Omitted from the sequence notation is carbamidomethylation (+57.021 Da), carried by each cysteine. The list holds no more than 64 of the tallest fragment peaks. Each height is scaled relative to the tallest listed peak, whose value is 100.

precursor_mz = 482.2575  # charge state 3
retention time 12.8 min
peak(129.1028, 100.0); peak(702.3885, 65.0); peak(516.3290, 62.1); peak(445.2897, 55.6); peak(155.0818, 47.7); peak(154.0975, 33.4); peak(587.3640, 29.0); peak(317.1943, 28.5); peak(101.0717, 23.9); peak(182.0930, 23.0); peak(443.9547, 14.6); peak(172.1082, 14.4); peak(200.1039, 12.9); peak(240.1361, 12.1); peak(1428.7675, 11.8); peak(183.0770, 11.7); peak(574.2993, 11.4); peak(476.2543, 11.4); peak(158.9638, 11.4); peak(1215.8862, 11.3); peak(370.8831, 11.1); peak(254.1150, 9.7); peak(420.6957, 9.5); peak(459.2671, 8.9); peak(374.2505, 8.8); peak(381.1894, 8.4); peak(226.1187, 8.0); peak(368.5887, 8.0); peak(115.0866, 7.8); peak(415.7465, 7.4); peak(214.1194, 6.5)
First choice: QAAQSEKDAAAARK
P(correct): 99%
Elemental formula: C58H101N21O22
Calculated monoisotopic mass: 1443.7430 Da
Precursor mass error: +5.3 ppm
Share of listed intensity explained: 67%
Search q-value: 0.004
Neutral mass: 1443.751 Da
Residues whose order the peaks leave open: Q1-A2, A3-E6, A12-K14
Peak assignments:
peak(129.1028, 100.0) y1-H2O; peak(702.3885, 65.0) y7; peak(516.3290, 62.1) y5; peak(445.2897, 55.6) y4; peak(155.0818, 47.7) unassigned; peak(154.0975, 33.4) unassigned; peak(587.3640, 29.0) y6; peak(317.1943, 28.5) unassigned; peak(101.0717, 23.9) a1; peak(182.0930, 23.0) b2-H2O; peak(443.9547, 14.6) unassigned; peak(172.1082, 14.4) a2; peak(200.1039, 12.9) b2; peak(240.1361, 12.1) unassigned; peak(1428.7675, 11.8) unassigned; peak(183.0770, 11.7) b2-NH3; peak(574.2993, 11.4) unassigned; peak(476.2543, 11.4) p-H2O^3; peak(158.9638, 11.4) unassigned; peak(1215.8862, 11.3) unassigned; peak(370.8831, 11.1) unassigned; peak(254.1150, 9.7) b3-NH3; peak(420.6957, 9.5) b8-H2O^2; peak(459.2671, 8.9) unassigned; peak(374.2505, 8.8) y3; peak(381.1894, 8.4) b4-H2O; peak(226.1187, 8.0) unassigned; peak(368.5887, 8.0) unassigned; peak(115.0866, 7.8) unassigned; peak(415.7465, 7.4) y8^2; peak(214.1194, 6.5) internal AAA

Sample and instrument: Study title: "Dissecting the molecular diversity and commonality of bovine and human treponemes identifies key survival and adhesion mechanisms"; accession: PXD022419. enzyme=trypsin. Recorded on Q Exactive.